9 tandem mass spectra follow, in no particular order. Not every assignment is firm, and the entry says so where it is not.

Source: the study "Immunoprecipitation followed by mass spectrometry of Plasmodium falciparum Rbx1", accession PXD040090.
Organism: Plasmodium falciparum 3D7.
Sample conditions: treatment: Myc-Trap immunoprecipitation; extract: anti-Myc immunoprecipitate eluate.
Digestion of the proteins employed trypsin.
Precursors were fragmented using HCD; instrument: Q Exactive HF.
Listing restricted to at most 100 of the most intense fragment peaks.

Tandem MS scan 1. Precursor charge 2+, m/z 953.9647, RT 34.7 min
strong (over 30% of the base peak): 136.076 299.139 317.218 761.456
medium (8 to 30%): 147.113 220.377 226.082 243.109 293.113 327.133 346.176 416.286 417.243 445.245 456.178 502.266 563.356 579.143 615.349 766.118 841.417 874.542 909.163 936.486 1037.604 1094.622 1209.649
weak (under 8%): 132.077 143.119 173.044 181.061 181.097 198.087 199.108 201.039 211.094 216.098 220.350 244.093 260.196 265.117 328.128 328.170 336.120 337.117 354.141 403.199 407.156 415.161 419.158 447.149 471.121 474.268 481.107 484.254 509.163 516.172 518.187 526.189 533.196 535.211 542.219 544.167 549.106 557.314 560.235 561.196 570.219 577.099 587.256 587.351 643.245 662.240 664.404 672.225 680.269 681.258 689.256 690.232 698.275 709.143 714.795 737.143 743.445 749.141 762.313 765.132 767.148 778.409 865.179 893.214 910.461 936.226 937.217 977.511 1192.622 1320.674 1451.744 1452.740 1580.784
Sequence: YYENQN[Deamidated]GYLPTFVGIK
How sure: very high, 99%
Mass error: -0.0 ppm
Cleavages seen: 14 of 15
Source protein: Parasite-infected erythrocyte surface protein (PF3D7_0103900, Q8I2A1)
Order not fixed by the main ion series: none
Peaks accounted for:
136.076	immonium Y
147.113	y1
181.097	internal PT-18
199.108	internal PT
216.098	internal EN-28
226.082	internal EN-18
243.109	internal NQ
244.093	internal EN
260.196	y2
265.117	internal YE-28
293.113	internal YE
299.139	a2
317.218	y3
327.133	b2
336.120	internal N[Deamidated]GY
346.176	internal PTF
407.156	internal YEN
416.286	y4
445.245	internal PTFV
456.178	b3
502.266	internal PTFVG
535.211	internal YENQ
563.356	y5
570.219	b4
615.349	internal PTFVGI
664.404	y6
680.269	b5-18
681.258	b5-17
698.275	b5
743.445	y7-18
761.456	y7
874.542	y8
1037.604	y9
1094.622	y10
1192.622	y11-17
1209.649	y11
1320.674	y12-17
1451.744	y13
1452.740	y13 iso1
1580.784	y14

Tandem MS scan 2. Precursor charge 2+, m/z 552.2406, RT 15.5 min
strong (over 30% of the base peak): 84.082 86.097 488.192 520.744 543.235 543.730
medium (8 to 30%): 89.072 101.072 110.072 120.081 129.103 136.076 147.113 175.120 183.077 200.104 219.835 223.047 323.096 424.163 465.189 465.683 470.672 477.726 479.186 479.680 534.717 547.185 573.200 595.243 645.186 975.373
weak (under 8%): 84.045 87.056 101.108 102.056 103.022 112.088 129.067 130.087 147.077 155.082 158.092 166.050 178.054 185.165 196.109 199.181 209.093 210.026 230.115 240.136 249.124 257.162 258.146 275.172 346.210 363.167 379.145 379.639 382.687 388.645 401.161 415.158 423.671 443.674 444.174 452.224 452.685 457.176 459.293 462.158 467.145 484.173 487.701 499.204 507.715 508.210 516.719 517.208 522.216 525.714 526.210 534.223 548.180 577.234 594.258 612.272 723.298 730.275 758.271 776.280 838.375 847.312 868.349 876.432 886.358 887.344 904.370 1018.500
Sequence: AQYEDIAQK with a potassium ion in place of a proton (+37.956 Da) (unlocalised)
How sure: moderate, 75%
Peaks accounted for:
84.045	immonium Q-17
84.082	immonium K-17
86.097	immonium L/I
101.072	immonium Q
101.108	immonium K
129.103	y1-18
130.087	y1-17
136.076	immonium Y
147.113	y1
183.077	b2-17
200.104	b2
257.162	y2-18
258.146	y2-17
275.172	y2
346.210	y3
363.167	b3
459.293	y4
507.715	y8-18^2+
508.210	y8-17^2+
516.719	y8^2+
543.235	p-18^2+
543.730	p-17^2+
645.186	b5
758.271	b6

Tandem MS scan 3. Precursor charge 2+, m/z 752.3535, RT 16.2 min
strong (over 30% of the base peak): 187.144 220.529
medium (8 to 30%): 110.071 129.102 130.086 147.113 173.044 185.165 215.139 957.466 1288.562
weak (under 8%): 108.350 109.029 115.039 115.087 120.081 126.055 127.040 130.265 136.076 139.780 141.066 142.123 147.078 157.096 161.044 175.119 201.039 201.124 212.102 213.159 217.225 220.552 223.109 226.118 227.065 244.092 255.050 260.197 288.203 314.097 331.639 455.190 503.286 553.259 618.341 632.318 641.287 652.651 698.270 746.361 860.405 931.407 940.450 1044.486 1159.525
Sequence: TIEDSPNNENEIK at M+1
How sure: very high, 99%
Cleavages seen: 10 of 12
Source protein: RFTS domain-containing protein (PF3D7_1448500, Q8IKY8)
Order not fixed by the main ion series: T1-I2, N10-E11
Peaks accounted for:
129.102	y1-18
130.086	y1-17
147.113	y1
187.144	a2
212.102	internal PN
215.139	b2
244.092	internal NE
260.197	y2
455.190	internal PNNE
503.286	y4
632.318	y5
698.270	internal PNNENE
746.361	y6
860.405	y7
940.450	y8-17
957.466	y8
1044.486	y9
1159.525	y10
1288.562	y11

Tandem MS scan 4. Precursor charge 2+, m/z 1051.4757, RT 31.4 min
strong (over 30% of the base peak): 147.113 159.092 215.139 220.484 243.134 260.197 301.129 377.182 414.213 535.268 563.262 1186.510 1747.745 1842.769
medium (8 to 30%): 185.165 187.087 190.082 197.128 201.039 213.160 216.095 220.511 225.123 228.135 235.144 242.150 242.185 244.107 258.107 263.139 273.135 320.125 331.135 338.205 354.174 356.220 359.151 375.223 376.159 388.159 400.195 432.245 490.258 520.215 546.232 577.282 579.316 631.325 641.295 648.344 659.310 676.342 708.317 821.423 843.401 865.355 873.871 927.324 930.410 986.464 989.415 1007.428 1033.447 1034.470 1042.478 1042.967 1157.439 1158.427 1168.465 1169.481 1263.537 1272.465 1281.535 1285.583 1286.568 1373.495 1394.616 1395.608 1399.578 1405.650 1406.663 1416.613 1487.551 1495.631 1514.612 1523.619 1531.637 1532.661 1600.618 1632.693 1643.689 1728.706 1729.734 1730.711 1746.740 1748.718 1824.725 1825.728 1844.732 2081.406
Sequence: ELINTDMVNNDNQFGDLK with a sodium ion in place of a proton (+21.982 Da) (unlocalised)
How sure: high, 90%
Source protein: acetate--CoA ligase (PF3D7_0627800, C6KTB4)
Peaks accounted for:
147.113	y1
215.139	a2
225.123	b2-18
228.135	internal IN
242.185	y2-18
243.134	b2
260.197	y2
320.125	internal FGD
338.205	b3-18
356.220	b3
375.223	y3
432.245	y4
579.316	y5
821.423	y7
865.355	y15-17^2+
873.871	y15^2+
930.410	y16^2+
1042.478	p-18^2+
1042.967	p-17^2+
1169.481	y10-17
1186.510	y10
1263.537	b11-18
1281.535	b11
1285.583	y11
1399.578	y12-17
1416.613	y12
1514.612	y13-17
1523.619	b13
1531.637	y13
1632.693	y14
1728.706	y15-18
1729.734	y15-17
1746.740	y15
1747.745	y15 iso1
1824.725	b16-18
1825.728	b16-17
1842.769	b16

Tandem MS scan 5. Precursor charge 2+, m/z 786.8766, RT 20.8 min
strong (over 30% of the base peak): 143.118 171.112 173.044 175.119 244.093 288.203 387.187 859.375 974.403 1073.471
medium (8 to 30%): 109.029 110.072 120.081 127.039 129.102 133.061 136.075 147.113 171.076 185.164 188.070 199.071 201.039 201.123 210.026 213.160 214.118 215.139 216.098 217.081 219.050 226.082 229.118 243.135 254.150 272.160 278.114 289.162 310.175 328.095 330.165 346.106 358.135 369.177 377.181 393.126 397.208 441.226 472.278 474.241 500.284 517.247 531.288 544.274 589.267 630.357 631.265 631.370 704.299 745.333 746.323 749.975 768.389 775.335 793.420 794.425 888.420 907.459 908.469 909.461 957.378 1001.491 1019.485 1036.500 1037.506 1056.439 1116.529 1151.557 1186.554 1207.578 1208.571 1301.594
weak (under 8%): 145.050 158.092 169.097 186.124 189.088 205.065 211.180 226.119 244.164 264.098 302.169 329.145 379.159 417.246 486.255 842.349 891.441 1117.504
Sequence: GITDIVNS[Formyl]NNNNNR
How sure: high, 85%
Mass error: +6.3 ppm
Cleavages seen: 9 of 13
Source protein: acetate--CoA ligase (PF3D7_0627800, C6KTB4)
Order not fixed by the main ion series: G1-I2, N7-S8
Peaks accounted for:
143.118	a2
158.092	y1-17
171.112	b2
175.119	y1
244.164	a3
254.150	b3-18
272.160	b3
289.162	y2
329.145	internal VNS[Formyl]
330.165	internal ITD
369.177	b4-18
387.187	b4
517.247	y4
745.333	y6
842.349	y7-18
957.378	y8-17
974.403	y8
1056.439	y9-17
1073.471	y9
1186.554	y10

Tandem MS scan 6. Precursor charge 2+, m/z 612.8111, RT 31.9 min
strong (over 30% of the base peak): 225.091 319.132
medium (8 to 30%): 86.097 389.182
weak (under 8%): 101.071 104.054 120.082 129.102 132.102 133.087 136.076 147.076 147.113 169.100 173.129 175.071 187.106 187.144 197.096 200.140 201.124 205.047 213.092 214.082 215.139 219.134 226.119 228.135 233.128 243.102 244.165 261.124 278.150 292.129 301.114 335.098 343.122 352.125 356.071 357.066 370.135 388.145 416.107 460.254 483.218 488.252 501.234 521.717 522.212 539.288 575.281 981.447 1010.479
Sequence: not identified

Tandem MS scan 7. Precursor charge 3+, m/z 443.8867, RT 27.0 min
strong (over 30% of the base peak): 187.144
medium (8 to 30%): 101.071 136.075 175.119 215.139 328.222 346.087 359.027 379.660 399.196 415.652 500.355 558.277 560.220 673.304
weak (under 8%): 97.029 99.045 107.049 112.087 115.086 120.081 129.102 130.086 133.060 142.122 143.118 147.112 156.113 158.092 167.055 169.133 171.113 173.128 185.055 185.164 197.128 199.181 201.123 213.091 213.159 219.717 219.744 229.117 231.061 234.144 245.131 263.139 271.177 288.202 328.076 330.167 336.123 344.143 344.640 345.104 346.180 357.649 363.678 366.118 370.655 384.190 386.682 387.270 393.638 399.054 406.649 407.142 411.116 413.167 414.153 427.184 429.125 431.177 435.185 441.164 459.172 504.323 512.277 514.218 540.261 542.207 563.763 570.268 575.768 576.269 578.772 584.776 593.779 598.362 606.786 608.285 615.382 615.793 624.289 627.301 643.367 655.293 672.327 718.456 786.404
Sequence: VGSFQGTDIVIR with a calcium ion in place of two protons (+37.947 Da); the site is not settled
How sure: low, 40%
Peaks accounted for:
101.071	immonium Q
112.087	immonium R-17
120.081	immonium F
129.102	a2
158.092	y1-17
175.119	y1
271.177	y2-17
288.202	y2
387.270	y3
500.355	y4
578.772	y10-17^2+
606.786	y11-18^2+
615.793	y11^2+

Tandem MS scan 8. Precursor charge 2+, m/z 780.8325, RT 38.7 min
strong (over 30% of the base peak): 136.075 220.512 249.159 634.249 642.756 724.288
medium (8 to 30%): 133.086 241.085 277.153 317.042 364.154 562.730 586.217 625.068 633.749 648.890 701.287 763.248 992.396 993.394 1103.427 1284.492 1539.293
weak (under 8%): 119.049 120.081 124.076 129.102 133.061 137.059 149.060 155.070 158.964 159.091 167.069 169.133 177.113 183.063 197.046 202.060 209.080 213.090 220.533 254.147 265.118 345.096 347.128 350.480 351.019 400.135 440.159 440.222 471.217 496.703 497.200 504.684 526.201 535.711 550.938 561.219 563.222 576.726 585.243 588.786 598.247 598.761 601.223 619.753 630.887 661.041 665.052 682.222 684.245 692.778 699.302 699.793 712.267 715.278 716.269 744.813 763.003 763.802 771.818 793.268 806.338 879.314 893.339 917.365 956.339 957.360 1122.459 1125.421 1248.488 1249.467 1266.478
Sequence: YLYEGEYPVNYL with a calcium ion in place of two protons (+37.947 Da) (unlocalised)
How sure: moderate, 75%
Peaks accounted for:
136.075	immonium Y
249.159	a2
277.153	b2
440.222	b3
771.818	p-18^2+
793.268	b6
917.365	y7-18
956.339	b7
992.396	y8
993.394	y8 iso1
1103.427	y9-18
1248.488	b10-18
1249.467	b10-17
1266.478	b10
1284.492	y10

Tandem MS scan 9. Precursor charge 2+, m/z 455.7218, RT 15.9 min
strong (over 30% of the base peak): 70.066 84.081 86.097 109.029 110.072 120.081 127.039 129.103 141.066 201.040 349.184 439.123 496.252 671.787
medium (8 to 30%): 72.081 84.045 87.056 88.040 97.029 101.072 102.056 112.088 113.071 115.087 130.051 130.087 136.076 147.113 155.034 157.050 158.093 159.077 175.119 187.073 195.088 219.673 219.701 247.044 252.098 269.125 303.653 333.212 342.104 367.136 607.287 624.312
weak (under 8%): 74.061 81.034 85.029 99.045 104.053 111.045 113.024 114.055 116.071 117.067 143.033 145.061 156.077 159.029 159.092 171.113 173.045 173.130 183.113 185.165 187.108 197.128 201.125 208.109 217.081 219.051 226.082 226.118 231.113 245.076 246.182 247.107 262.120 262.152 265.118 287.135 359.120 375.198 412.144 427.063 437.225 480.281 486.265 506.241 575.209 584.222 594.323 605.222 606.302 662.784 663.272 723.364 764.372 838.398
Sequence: ADENFSVK at M+1
How sure: high, 90%
Cleavages seen: 7 of 7
Source protein: Uncharacterized protein (PF3D7_1352400, A0A5K1K907)
Order not fixed by the main ion series: none
Peaks accounted for:
72.081	immonium V
84.045	immonium E-18
84.081	immonium K-17
87.056	immonium N
88.040	immonium D
102.056	immonium E
120.081	immonium F
129.103	y1-18
130.087	y1-17
147.113	y1
159.077	a2
187.073	b2
246.182	y2
333.212	y3
412.144	b4-18
480.281	y4
594.323	y5
723.364	y6
838.398	y7